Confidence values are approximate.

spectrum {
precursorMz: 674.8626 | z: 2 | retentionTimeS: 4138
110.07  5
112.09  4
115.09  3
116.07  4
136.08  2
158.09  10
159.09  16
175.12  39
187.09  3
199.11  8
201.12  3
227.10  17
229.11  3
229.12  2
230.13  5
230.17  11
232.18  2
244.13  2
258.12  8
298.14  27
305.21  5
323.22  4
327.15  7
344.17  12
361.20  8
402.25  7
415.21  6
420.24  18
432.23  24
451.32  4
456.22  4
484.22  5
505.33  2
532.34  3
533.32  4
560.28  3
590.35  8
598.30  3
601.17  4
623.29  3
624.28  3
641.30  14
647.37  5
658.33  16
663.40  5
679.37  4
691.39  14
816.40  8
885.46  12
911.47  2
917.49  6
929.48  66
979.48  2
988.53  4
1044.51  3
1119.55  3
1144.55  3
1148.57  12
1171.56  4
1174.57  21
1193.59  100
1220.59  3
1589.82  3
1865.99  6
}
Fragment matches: imm R-NH3 at 112.09, y1-NH3 at 158.09, imm W at 159.09, y1 at 175.12, int(TP) at 199.11, int(PE) at 227.10, int(AW-CO) at 230.13, int(AW) at 258.12, int(PEA) at 298.14, whole tag at 305.21, y2-NH3 at 344.17, y2 at 361.20, y3-NH3 at 415.21, b1 at 420.24, y3 at 432.23, int(PEAW) at 484.22, a2 at 505.33, b2 at 533.32, b3 at 590.35, y5-NH3 at 641.30, y5 at 658.33, a4 at 663.40, b4 at 691.39, y7 at 816.40, y8-H2O at 911.47, b6 at 917.49, y8 at 929.48, b7 at 988.53
Candidates, best first:
1) (tmtpro)-DIGTPEAWR (0.99)
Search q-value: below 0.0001; Source protein: AT-rich interactive domain-containing protein 1A (Arid1a, A2BH40); Position in protein: 1664-1672; Observed mass: 1347.711 Da; Order taken from the database: P5-E6

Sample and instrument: The sample was sourced from Mus musculus. Sample conditions: material: chondrocytes; extract: total protein (unenriched); fraction: 09. Protease used: trypsin. Spectra were acquired on Orbitrap Fusion Lumos.